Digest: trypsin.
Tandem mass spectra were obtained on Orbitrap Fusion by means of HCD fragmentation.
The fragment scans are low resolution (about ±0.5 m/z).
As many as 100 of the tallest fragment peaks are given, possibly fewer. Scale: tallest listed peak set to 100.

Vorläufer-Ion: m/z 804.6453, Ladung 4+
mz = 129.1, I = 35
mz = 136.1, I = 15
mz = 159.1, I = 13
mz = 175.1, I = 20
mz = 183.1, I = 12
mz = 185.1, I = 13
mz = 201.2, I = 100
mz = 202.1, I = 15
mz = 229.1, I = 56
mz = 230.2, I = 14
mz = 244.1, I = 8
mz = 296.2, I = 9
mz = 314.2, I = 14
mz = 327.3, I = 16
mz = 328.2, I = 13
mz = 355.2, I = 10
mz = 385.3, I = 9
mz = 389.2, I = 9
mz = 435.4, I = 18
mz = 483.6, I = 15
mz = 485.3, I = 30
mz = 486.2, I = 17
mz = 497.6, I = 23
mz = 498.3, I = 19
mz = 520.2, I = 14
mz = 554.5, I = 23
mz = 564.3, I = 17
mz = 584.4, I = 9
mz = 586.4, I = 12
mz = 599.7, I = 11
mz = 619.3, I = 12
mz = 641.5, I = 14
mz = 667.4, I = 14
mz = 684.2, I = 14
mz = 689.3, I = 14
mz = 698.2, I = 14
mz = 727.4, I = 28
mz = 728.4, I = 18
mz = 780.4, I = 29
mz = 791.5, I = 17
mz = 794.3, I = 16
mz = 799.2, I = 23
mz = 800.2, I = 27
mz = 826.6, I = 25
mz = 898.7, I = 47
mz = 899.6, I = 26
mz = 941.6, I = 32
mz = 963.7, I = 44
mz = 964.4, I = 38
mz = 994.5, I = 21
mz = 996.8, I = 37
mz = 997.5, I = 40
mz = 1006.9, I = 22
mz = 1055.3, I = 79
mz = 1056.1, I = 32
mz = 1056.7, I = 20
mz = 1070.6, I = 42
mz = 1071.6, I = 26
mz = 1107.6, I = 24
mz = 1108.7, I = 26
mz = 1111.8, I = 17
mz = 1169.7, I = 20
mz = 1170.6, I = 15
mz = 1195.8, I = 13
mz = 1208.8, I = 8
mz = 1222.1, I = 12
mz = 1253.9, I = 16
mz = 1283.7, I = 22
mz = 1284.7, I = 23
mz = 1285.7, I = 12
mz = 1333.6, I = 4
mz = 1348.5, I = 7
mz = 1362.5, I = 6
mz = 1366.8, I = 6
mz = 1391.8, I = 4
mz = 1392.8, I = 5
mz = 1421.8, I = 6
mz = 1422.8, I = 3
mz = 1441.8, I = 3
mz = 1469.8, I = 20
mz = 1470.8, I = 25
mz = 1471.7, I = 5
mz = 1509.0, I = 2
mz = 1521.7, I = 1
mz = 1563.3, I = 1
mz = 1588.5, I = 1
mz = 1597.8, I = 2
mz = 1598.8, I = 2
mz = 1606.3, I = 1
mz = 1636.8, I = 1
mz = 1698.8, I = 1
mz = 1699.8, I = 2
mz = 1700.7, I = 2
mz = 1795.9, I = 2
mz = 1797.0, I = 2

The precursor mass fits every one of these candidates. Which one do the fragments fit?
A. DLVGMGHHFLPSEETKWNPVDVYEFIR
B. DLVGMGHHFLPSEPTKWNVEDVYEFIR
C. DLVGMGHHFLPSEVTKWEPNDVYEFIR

B - DLVGMGHHFLPSEPTKWNVEDVYEFIR. Match counts for b and y ions: 25 for A, 32 for B and 26 for C.

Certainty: 99%
Peak labels: 175.1 -> y1 | 435.4 -> y3 | 564.3 -> y4 | 727.4 -> y5 | 826.6 -> y6 | 941.6 -> y7 | 1070.6 -> y8 | 1169.7 -> y9 | 1283.7 -> y10 | 1469.8 -> y11 | 1597.8 -> y12 | 1698.8 -> y13 | 1795.9 -> y14 | 898.7 -> y14^2+ | 599.7 -> y14^3+ | 1006.9 -> y16^2+ | 1055.3 -> y17^2+ | 1111.8 -> y18^2+ | 1253.9 -> y20^2+ | 996.8 -> y25^3+ | 229.1 -> b2 | 385.3 -> b4 | 994.5 -> b9 | 1107.6 -> b10 | 554.5 -> b10^2+ | 1195.8 -> b21^2+ | 997.5 -> y16-18^2+ | 201.2 -> a2 | 1392.8 -> a13 | 800.2 -> prec-18^4+ | 136.1 -> imm. Y | 159.1 -> imm. W | 1071.6 -> y8 isotope | 1170.6 -> y9 isotope | 1797.0 -> y14 isotope